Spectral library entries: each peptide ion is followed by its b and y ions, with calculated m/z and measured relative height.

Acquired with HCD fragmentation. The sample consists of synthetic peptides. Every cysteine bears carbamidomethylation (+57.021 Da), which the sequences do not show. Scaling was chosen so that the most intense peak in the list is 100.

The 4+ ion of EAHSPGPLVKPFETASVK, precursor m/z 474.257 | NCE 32
147.113  29 (y(1)) / 201.087  1 (b(2)) /
202.629  1 (y(4)++) / 213.093  1 (b(4)++) /
246.181  10 (y(2)) / 253.153  3 (y(5)++) /
290.130  4 (b(6)++) / 333.213  23 (y(3)) /
338.146  24 (b(3)) / 338.656  14 (b(7)++) /
395.198  2 (b(8)++) / 404.250  22 (y(4)) /
425.178  28 (b(4)) / 439.259  52 (y(12)+++) /
439.735  31 (y(8)++) / 490.617  3 (y(14)+++) /
503.782  40 (y(9)++) / 505.298  33 (y(5)) /
522.231  1 (b(5)) / 553.316  11 (y(10)++) /
557.306  1 (b(11)++) / 579.252  66 (b(6)) /
588.993  1 (y(17)+++) / 609.858  22 (y(11)++) /
630.840  2 (b(12)++) / 634.341  12 (y(6)) /
658.385  30 (y(12)++) / 686.895  7 (y(13)++) /
695.362  2 (b(13)++) / 735.422  2 (y(14)++) /
778.938  1 (y(15)++) / 781.404  9 (b(15)++) /
781.409  9 (y(7)) / 789.389  4 (b(8)) /
878.462  100 (y(8)) / 888.457  3 (b(9)) /
1006.557  12 (y(9)) / 1105.625  4 (y(10)) /
1218.709  1 (y(11))

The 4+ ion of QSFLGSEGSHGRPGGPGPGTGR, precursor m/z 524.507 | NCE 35
175.119  19 (y(1)) / 216.098  9 (b(2)) /
232.140  4 (y(2)) / 244.135  8 (y(5)++) /
390.210  4 (y(4)) / 401.543  14 (y(13)+++) /
415.199  3 (b(12)+++) / 430.553  8 (y(14)+++) /
449.561  14 (y(15)+++) / 476.250  3 (b(4)) /
487.262  14 (y(5)) / 492.575  6 (y(16)+++) /
521.585  16 (y(17)+++) / 533.272  32 (b(5)) /
533.281  32 (y(12)++) / 540.593  100 (y(18)+++) /
544.284  7 (y(6)) / 578.287  35 (y(19)+++) /
601.810  25 (y(13)++) / 627.310  8 (y(20)+++) /
645.327  15 (y(14)++) / 656.321  12 (y(21)+++) /
673.837  33 (y(15)++) / 698.358  5 (y(8)) /
738.359  15 (y(16)++) / 781.875  6 (y(17)++) /
810.385  27 (y(18)++) / 852.432  6 (y(10)) /
866.927  5 (y(19)++)

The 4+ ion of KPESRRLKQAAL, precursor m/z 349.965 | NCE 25
132.102  65 (y(1)) / 203.139  8 (y(2)) /
226.155  1 (b(2)) / 348.221  9 (y(9)+++) /
355.198  4 (b(3)) / 375.228  2 (b(9)+++) /
398.907  12 (b(10)+++) / 402.235  4 (y(4)) /
422.586  55 (b(11)+++) / 423.586  100 (y(11)+++) /
434.262  2 (b(7)++) / 521.828  3 (y(9)++) /
562.338  2 (b(9)++) / 597.857  5 (b(10)++)

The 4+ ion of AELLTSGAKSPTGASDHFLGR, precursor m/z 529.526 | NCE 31
175.119  3 (y(1)) / 201.087  58 (b(2)) /
232.140  3 (y(2)) / 314.171  22 (b(3)) /
315.180  11 (y(5)++) / 345.224  5 (y(3)) /
372.693  1 (y(6)++) / 386.528  2 (y(11)+++) /
416.209  5 (y(7)++) / 451.728  2 (y(8)++) /
458.237  3 (y(13)+++) / 480.238  4 (y(9)++) /
492.293  9 (y(4)) / 500.923  6 (y(15)+++) /
529.934  45 (y(16)+++) / 530.762  5 (y(10)++) /
563.617  88 (y(17)+++) / 579.289  15 (y(11)++) /
601.311  76 (y(18)+++) / 622.805  20 (y(12)++) /
629.352  9 (y(5)) / 639.006  100 (y(19)+++) /
647.662  2 (b(20)+++) / 672.356  5 (b(7)) /
682.020  14 (y(20)+++) / 686.852  8 (y(13)++) /
722.371  4 (y(14)++) / 744.379  5 (y(6)) /
750.881  7 (y(15)++) / 794.397  20 (y(16)++) /
831.411  5 (y(7)) / 844.921  28 (y(17)++) /
901.463  4 (y(18)++) / 902.448  3 (y(8)) /
959.469  3 (y(9)) / 1060.517  3 (y(10)) /
1157.570  5 (y(11)) / 1244.602  3 (y(12))

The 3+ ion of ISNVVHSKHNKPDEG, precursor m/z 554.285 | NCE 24
201.123  17 (b(2)) / 315.166  5 (b(3)) /
398.683  6 (y(7)++) / 414.235  6 (b(4)) /
417.162  6 (y(4)) / 501.778  3 (b(9)++) /
506.246  6 (y(9)++) / 574.776  14 (y(10)++) /
622.847  2 (b(11)++) / 624.310  29 (y(11)++) /
659.299  3 (y(6)) / 673.844  17 (y(12)++) /
728.886  6 (b(13)++) / 730.866  77 (y(13)++) /
774.382  100 (y(14)++) / 865.489  4 (b(8))

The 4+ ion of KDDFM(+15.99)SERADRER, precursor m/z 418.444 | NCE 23
175.119  2 (y(1)) / 230.635  9 (y(3)++) /
244.129  1 (b(2)) / 268.147  3 (y(6)+++) /
304.162  1 (y(2)) / 311.162  1 (y(7)+++) /
323.667  1 (y(5)++) / 327.134  1 (b(5)++) /
340.172  1 (y(8)+++) / 359.156  3 (b(3)) /
389.184  1 (y(9)+++) / 401.718  1 (y(6)++) /
438.207  18 (y(10)+++) / 456.538  1 (b(11)+++) /
476.549  21 (y(11)+++) / 499.553  1 (b(12)+++) /
506.225  1 (b(4)) / 509.755  1 (y(8)++) /
514.892  100 (y(12)+++) / 583.273  1 (y(9)++) /
606.253  2 (b(10)++)